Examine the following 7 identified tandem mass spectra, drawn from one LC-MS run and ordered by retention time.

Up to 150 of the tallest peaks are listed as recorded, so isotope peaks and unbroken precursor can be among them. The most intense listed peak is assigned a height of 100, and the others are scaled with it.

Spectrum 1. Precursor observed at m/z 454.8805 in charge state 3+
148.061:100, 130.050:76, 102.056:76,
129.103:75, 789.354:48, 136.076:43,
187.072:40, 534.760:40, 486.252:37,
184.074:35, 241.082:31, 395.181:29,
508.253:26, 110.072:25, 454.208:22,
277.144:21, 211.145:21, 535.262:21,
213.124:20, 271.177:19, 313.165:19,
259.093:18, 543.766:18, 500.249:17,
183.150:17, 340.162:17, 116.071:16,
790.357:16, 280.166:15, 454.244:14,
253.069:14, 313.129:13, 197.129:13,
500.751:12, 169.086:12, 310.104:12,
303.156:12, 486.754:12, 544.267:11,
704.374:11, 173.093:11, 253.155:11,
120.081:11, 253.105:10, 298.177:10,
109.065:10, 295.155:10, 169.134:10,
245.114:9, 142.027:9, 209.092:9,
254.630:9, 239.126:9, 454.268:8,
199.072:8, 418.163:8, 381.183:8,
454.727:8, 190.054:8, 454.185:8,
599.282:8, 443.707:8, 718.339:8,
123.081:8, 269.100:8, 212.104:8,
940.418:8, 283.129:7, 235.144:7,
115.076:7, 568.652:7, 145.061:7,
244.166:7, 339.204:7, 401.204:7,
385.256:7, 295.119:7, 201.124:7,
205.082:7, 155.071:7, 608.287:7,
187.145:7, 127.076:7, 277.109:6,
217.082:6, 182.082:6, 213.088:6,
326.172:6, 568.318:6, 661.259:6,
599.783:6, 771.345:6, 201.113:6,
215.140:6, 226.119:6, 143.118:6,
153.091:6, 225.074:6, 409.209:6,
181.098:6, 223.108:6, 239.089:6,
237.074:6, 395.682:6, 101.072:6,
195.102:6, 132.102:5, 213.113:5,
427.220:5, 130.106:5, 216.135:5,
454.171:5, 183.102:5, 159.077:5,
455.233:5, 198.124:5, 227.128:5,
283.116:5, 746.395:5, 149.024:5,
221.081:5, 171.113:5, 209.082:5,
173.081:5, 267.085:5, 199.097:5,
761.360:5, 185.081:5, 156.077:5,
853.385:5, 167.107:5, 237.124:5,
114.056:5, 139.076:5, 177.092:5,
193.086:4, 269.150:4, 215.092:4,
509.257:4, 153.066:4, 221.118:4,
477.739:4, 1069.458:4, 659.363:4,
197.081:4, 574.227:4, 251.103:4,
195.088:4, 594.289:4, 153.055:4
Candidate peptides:
1. KSSYEGHPLSEE 99%
Modified residues: none | Molecular formula: C58H87N15O23 | Matched intensity: 36% | Protein: Secretogranin-1 (Chgb, P16014) | Location: 299-310 | Precursor neutral mass: 1361.620 Da
Annotated peaks: E immonium (102.056); H immonium (110.072); y1-H2O (130.050); Y immonium (136.076); y1 (148.061); b2-H2O (198.124); b2 (216.135); y2-H2O (259.093); int(PLS-H2O) (280.166); int(PLS) (298.177); b7++ (395.181); b7++ isotope (395.682); int(PLSE) (427.220); b8++ (443.707); b9++ (500.249); b9++ isotope (500.751); b10-H2O++ (534.760); b10-H2O++ isotope (535.262); b10++ (543.766); b10++ isotope (544.267); b11-H2O++ (599.282); b11-H2O++ isotope (599.783); b11++ (608.287); a7 (761.360); b7-H2O (771.345); b7 (789.354); b7 isotope (790.357)

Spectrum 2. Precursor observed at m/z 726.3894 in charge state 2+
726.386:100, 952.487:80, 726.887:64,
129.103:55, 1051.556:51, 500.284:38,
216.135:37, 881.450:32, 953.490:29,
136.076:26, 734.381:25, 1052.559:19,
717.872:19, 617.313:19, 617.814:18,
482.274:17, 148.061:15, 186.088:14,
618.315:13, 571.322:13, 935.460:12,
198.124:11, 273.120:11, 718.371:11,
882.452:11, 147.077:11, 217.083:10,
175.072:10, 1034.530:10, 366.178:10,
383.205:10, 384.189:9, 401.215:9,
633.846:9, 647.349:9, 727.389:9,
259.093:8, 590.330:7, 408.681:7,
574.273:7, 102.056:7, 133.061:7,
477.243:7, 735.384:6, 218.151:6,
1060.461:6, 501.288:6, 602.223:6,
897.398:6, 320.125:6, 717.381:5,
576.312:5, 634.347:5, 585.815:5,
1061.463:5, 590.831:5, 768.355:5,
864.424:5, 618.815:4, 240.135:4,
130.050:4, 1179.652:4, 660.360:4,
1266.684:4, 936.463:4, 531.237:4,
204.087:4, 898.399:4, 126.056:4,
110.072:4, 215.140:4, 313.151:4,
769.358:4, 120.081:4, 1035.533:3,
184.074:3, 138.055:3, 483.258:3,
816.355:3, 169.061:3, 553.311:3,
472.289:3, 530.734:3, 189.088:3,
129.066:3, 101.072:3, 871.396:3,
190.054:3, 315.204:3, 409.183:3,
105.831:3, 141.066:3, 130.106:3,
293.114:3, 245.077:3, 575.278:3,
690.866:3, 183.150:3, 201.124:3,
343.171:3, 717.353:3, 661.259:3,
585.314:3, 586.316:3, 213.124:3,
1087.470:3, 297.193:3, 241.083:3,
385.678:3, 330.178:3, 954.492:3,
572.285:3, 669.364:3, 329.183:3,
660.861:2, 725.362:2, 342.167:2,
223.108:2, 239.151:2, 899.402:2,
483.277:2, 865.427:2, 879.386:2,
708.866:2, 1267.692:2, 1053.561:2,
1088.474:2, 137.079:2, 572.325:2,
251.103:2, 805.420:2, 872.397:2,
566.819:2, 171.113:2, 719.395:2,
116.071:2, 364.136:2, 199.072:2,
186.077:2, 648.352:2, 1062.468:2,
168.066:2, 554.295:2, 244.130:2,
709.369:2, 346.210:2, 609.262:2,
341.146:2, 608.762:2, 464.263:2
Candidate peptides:
1. ANSKVAFSAVRSTN 99%
Modified residues: none | Molecular formula: C61H102N20O21 | Matched intensity: 65% | Protein: Cerebellin-4 (Cbln4, Q8BME9) | Location: 64-77 | Precursor neutral mass: 1450.764 Da
Annotated peaks: F immonium (120.081); y1 (133.061); b2-NH3 (169.061); int(VA) (171.113); b2 (186.088); int(ST) (189.088); int(SK-H2O) (198.124); int(SK) (216.135); y2-NH3 (217.083); b3 (273.120); int(SKV-H2O) (297.193); int(SKV) (315.204); int(NSK) (330.178); b4-H2O (383.205); b4-NH3 (384.189); b4 (401.215); a5 (472.289); y4 (477.243); b5-H2O (482.274); b5-NH3 (483.258); b5-H2O isotope (483.277); b5 (500.284); b5 isotope (501.288); b6-H2O (553.311); b6-NH3 (554.295); b6 (571.322); b6 isotope (572.325); y5 (576.312); y11++ (590.330); y11++ isotope (590.831); y12++ (633.846); y12++ isotope (634.347); y6 (647.349); y6 isotope (648.352); b13++ (660.360); b13++ isotope (660.861); y13++ (690.866); y7-NH3 (717.353); p-H2O++ (717.381); p-NH3++ (717.872); p-NH3++ isotope (718.371); p++ (726.386); p++ isotope (726.887); p++ 2nd isotope (727.389); y7 (734.381); y7 isotope (735.384); b8 (805.420); y8-NH3 (864.424); y8-NH3 isotope (865.427); y8 (881.450); y8 isotope (882.452); y9-NH3 (935.460); y9-NH3 isotope (936.463); y9 (952.487); y9 isotope (953.490); y9 2nd isotope (954.492); y10-NH3 (1034.530); y10-NH3 isotope (1035.533); y10 (1051.556); y10 isotope (1052.559); y10 2nd isotope (1053.561); y11 (1179.652); y12 (1266.684); y12 isotope (1267.692)

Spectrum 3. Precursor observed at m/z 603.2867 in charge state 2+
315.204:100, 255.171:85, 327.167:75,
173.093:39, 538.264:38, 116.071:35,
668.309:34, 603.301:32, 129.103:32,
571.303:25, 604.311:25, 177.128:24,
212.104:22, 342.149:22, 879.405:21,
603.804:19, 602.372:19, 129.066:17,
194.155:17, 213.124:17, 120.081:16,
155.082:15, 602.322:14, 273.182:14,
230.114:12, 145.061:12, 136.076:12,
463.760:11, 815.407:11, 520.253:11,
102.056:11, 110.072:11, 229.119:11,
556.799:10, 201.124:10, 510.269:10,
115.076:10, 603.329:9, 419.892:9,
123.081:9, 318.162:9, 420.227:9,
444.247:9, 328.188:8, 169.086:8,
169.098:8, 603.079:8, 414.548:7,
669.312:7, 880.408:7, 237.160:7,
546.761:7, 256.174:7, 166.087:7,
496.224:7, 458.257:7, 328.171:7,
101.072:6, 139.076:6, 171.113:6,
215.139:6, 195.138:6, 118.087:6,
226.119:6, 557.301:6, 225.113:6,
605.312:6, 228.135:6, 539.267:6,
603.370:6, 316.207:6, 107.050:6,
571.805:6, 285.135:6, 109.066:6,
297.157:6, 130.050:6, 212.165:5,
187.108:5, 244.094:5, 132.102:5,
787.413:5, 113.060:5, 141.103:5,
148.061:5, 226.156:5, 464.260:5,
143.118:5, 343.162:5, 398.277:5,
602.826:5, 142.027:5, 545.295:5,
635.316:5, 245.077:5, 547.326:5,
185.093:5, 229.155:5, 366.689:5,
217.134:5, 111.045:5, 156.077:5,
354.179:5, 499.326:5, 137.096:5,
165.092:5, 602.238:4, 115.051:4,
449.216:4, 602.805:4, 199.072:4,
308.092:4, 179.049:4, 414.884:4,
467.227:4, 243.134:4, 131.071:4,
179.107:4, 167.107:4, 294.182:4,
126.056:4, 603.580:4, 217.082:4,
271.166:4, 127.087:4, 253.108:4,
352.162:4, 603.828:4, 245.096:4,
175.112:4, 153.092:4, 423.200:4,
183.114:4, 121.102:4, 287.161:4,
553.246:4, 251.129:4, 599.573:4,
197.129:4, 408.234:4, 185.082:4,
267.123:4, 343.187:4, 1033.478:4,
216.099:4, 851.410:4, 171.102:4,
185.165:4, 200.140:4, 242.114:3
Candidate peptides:
1. PSGPAGAPPM(+15.99)PGGP 99%
Modified residues: oxidation on M10 | Molecular formula: C52H80N14O17S | Matched intensity: 30% | Protein: MAPK-interacting and spindle-stabilizing protein-like (Mapk1ip1l, Q8BH93) | Location: 225-238 | Precursor neutral mass: 1204.559 Da
Annotated peaks: y1 (116.071); y2-H2O (155.082); y2 (173.093); b2 (185.093); y3-H2O (212.104); int(GPA) (226.119); y3 (230.114); b3 (242.114); int(PAGA) (297.157); y4 (327.167); y4 isotope (328.171); int(PPM(+15.99)) (342.149); b6-H2O (449.216); b6 (467.227); int(PPM(+15.99)PG) (496.224); a7 (510.269); b7-H2O (520.253); b7 (538.264); b7 isotope (539.267); int(PPM(+15.99)PGG) (553.246); y7-CH4SO (604.311); y7-CH4SO isotope (605.312); b8 (635.316); y7 (668.309); y7 isotope (669.312); b10-CH4SO (815.407); a10 (851.410); b10 (879.405); b10 isotope (880.408); b12 (1033.478)

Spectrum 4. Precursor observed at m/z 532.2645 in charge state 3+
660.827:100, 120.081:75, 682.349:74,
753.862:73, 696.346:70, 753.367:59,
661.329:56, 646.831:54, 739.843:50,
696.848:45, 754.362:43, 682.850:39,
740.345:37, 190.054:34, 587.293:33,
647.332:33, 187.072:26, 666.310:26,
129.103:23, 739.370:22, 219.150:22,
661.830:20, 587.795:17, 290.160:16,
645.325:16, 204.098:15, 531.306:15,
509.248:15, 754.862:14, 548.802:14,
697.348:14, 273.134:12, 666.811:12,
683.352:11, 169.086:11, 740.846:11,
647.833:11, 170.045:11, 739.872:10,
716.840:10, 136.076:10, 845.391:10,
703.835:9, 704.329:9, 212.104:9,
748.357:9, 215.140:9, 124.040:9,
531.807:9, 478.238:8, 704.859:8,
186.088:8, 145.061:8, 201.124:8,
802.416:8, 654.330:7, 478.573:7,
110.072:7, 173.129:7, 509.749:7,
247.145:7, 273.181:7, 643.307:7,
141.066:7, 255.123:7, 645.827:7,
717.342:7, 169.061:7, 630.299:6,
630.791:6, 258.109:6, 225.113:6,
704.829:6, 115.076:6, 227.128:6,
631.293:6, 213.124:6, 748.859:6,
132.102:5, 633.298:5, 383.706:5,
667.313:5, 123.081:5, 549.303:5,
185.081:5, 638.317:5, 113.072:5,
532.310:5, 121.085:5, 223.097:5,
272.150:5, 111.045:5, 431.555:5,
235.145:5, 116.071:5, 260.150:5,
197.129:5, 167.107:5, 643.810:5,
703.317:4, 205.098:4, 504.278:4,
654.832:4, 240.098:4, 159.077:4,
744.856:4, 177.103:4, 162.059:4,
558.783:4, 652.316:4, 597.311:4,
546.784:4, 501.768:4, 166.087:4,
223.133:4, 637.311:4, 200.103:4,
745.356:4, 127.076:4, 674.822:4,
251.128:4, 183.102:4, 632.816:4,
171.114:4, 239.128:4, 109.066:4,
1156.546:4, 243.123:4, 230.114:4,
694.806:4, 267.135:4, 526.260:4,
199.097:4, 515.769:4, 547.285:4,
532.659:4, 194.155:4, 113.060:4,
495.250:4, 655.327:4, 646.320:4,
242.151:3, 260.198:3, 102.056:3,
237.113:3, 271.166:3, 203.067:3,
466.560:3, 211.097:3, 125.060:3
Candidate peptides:
1. VFDRDNNRVGFANA 99%
Modified residues: none | Molecular formula: C68H103N23O22 | Matched intensity: 51% | Protein: Cathepsin D (Ctsd, P18242) | Location: 394-407 | Precursor neutral mass: 1593.772 Da
Annotated peaks: F immonium (120.081); F immonium isotope (121.085); int(GF-CO) (177.103); y2-H2O (186.088); y2-NH3 (187.072); y2 (204.098); int(GF) (205.098); a2 (219.150); b2 (247.145); b4-NH3++ (251.128); y3-NH3 (258.109); b8++ (509.248); b8++ isotope (509.749); p-H2O+++ (526.260); b9++ (558.783); b10++ (587.293); b10++ isotope (587.795); b5 (633.298); b11-NH3++ (652.316); b11++ (660.827); b11++ isotope (661.329); b11++ 2nd isotope (661.830); y12-NH3++ (666.310); y12-NH3++ isotope (666.811); y12-NH3++ 2nd isotope (667.313); y12++ (674.822); b12++ (696.346); b12++ isotope (696.848); b12++ 2nd isotope (697.348); y13-NH3++ (739.843); y13-NH3++ isotope (740.345); y13-NH3++ 2nd isotope (740.846); b13-NH3++ (744.856); b13-NH3++ isotope (745.356); y13++ (748.357); y13++ isotope (748.859); b13++ (753.367); b13++ isotope (753.862); b13++ 2nd isotope (754.362); b13++ 3rd isotope (754.862); b10-NH3 (1156.546)

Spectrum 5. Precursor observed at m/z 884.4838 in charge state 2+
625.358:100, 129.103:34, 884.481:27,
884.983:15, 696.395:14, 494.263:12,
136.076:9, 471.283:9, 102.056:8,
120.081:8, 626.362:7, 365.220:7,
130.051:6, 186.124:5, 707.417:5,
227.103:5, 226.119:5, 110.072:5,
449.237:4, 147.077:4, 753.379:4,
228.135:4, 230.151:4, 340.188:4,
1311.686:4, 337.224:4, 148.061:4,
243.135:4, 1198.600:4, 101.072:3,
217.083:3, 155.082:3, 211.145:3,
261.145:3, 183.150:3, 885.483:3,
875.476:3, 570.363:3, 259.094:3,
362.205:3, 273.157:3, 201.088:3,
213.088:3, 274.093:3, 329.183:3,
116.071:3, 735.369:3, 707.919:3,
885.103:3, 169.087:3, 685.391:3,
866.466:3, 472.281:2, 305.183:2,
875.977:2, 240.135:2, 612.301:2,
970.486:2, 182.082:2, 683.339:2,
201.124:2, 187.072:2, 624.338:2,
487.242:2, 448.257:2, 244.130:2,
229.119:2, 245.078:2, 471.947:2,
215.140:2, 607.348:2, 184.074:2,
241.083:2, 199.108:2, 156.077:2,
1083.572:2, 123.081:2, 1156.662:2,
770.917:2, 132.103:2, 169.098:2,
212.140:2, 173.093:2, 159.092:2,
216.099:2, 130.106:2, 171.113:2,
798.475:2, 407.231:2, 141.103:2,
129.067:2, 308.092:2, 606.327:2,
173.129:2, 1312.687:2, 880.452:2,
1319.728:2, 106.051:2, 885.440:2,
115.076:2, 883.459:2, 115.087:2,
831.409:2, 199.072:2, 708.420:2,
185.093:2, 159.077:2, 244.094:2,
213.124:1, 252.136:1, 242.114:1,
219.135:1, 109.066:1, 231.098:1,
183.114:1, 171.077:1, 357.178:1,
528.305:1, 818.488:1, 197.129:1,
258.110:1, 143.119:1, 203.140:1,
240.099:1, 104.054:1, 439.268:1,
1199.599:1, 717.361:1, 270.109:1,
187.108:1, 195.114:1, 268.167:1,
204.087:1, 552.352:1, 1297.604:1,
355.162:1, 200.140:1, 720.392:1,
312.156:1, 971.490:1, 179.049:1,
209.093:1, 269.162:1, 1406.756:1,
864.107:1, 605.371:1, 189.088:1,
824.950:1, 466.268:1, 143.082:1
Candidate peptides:
1. LNTKLDLSSLAYSGKGT 99%
Modified residues: none | Molecular formula: C77H130N20O27 | Matched intensity: 23% | Protein: Frataxin, mitochondrial (Fxn, O35943) | Location: 191-207 | Precursor neutral mass: 1766.953 Da
Annotated peaks: y1-H2O (102.056); Y immonium (136.076); y2-H2O (159.077); a2 (200.140); b2 (228.135); y3 (305.183); b3-NH3 (312.156); b3 (329.183); y4 (362.205); b4-H2O (439.268); y5 (449.237); b5-H2O (552.352); b5 (570.363); y6 (612.301); y7 (683.339); b6 (685.391); y14++ (720.392); y15++ (770.917); b7 (798.475); b16++ (824.950); p-H2O++ (875.476); p-H2O++ isotope (875.977); p++ (884.481); p++ isotope (884.983); p++ 2nd isotope (885.483); y10 (970.486); y10 isotope (971.490); y11 (1083.572); b11 (1156.662); y12 (1198.600); y12 isotope (1199.599); y13 (1311.686); y13 isotope (1312.687); b12 (1319.728); b13 (1406.756)

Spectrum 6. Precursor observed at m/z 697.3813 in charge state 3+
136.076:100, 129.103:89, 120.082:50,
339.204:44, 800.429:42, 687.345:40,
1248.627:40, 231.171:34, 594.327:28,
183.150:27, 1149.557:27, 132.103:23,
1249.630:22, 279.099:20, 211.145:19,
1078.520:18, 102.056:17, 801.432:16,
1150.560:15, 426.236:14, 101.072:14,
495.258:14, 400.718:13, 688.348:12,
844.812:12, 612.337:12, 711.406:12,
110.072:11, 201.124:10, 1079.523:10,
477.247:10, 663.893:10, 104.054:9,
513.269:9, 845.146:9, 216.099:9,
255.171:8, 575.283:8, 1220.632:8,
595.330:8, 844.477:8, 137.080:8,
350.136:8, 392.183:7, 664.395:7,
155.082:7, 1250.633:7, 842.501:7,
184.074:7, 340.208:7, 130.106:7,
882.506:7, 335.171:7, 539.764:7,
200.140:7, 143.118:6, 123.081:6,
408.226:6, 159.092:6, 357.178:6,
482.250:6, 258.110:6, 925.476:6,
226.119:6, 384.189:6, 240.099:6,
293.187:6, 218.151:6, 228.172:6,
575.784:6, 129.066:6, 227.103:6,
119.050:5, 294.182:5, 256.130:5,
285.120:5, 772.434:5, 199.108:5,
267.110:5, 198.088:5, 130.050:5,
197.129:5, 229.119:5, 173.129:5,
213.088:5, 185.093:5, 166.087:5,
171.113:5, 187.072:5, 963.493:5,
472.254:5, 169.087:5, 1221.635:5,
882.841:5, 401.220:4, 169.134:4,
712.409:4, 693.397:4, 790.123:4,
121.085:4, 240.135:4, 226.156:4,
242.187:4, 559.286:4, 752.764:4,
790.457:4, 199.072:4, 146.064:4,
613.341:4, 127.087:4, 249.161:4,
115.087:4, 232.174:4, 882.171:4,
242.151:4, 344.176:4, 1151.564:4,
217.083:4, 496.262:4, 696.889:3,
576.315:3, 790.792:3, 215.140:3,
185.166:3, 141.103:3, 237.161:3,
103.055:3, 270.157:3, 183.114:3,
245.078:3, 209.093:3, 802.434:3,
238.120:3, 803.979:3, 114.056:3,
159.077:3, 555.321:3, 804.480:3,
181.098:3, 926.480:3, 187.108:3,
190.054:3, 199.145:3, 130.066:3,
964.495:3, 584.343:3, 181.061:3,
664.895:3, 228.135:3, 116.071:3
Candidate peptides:
1. (+42.01)-ARTTSQLYDAVPIQSSVVL 99%
Modified residues: acetylation on the N-terminus | Molecular formula: C92H152N24O31 | Matched intensity: 46% | Protein: 3-phosphoinositide-dependent protein kinase 1 (Pdpk1, Q9Z2A0) | Location: 2-20 | Precursor neutral mass: 2089.122 Da
Annotated peaks: Q immonium (101.072); b1 (114.056); y1 (132.103); Y immonium (136.076); Y immonium isotope (137.080); y2 (231.171); y2 isotope (232.174); b2 (270.157); b6-H2O++ (335.171); int(PIQ) (339.204); int(PIQ) isotope (340.208); b6++ (344.176); int(YDA) (350.136); int(LYD) (392.183); b7++ (400.718); b7++ isotope (401.220); int(PIQS) (426.236); b4 (472.254); b8++ (482.250); int(PIQSS) (513.269); b9++ (539.764); b5 (559.286); b10++ (575.283); b10++ isotope (575.784); int(PIQSSV) (612.337); int(PIQSSV) isotope (613.341); b6 (687.345); b6 isotope (688.348); a7 (772.434); b7 (800.429); b7 isotope (801.432); b7 2nd isotope (802.434); y8 (842.501); b8 (963.493); b8 isotope (964.495); b9 (1078.520); b9 isotope (1079.523); b10 (1149.557); b10 isotope (1150.560); b10 2nd isotope (1151.564); a11 (1220.632); a11 isotope (1221.635); b11 (1248.627); b11 isotope (1249.630); b11 2nd isotope (1250.633)

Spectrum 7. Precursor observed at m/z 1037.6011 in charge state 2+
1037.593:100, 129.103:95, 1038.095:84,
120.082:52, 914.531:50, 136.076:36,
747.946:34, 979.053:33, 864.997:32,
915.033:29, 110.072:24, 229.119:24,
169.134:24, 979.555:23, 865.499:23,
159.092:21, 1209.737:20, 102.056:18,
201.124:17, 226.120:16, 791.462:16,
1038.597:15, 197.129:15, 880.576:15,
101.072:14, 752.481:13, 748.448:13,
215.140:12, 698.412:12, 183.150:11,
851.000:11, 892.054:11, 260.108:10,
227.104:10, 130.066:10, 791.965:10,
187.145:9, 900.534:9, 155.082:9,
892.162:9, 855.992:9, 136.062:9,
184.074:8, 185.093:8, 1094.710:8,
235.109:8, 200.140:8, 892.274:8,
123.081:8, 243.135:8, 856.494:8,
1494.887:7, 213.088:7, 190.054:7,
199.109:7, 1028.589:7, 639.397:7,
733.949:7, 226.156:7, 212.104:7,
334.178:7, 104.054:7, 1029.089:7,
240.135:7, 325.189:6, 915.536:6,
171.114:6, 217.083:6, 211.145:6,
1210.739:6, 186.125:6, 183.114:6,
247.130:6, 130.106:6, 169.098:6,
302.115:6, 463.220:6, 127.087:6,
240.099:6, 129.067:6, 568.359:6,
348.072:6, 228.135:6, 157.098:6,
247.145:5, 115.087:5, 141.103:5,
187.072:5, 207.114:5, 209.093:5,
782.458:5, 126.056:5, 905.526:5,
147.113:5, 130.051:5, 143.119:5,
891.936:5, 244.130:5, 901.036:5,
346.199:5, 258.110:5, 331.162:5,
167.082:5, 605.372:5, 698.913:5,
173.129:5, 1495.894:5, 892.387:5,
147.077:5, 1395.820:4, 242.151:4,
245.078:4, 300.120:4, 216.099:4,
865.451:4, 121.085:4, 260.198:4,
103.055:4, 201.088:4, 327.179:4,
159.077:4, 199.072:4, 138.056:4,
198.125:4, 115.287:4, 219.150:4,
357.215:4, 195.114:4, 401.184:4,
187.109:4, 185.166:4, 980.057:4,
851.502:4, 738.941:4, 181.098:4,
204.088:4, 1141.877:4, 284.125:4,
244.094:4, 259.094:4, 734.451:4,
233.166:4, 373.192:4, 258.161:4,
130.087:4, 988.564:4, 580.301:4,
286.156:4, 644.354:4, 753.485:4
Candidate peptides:
1. (+42.01)-AGRKLALKTIDWVSFVEV 98%
Modified residues: acetylation on the N-terminus | Molecular formula: C97H156N24O26 | Matched intensity: 50% | Protein: ATP synthase peripheral stalk subunit d, mitochondrial (Atp5pd, Q9DCX2) | Location: 2-19 | Precursor neutral mass: 2073.188 Da
Annotated peaks: E immonium (102.056); F immonium (120.082); F immonium isotope (121.085); W immonium (159.092); y2-H2O (229.119); y2 (247.130); b3 (327.179); int(VSF) (334.178); y3 (346.199); int(WVS) (373.192); int(DWV) (401.184); int(SFVE) (463.220); b5 (568.359); y5 (580.301); b11++ (605.372); b6 (639.397); b12++ (698.412); b12++ isotope (698.913); b13-H2O++ (738.941); b13++ (747.946); b13++ isotope (748.448); b7 (752.481); b7 isotope (753.485); b14-H2O++ (782.458); b14++ (791.462); b14++ isotope (791.965); b15-H2O++ (855.992); b15-H2O++ isotope (856.494); b15++ (864.997); y7 (865.451); b15++ isotope (865.499); b8 (880.576); b16-H2O++ (905.526); b16++ (914.531); b16++ isotope (915.033); b16++ 2nd isotope (915.536); b17++ (979.053); b17++ isotope (979.555); b17++ 2nd isotope (980.057); p-H2O++ (1028.589); p-H2O++ isotope (1029.089); p++ (1037.593); p++ isotope (1038.095); p++ 2nd isotope (1038.597); b10 (1094.710); b11 (1209.737); b11 isotope (1210.739); b12 (1395.820); b13 (1494.887); b13 isotope (1495.894)

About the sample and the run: Taxonomy: Mus musculus. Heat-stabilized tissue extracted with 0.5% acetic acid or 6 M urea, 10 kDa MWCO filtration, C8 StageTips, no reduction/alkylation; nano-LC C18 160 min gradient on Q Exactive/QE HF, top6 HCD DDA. Sample details: material: brain; strain: C57BL/KS; genotype: Lepr db/+; health: lean control; time: age 15 weeks. There was no protease digestion in this experiment. Frag. method: HCD.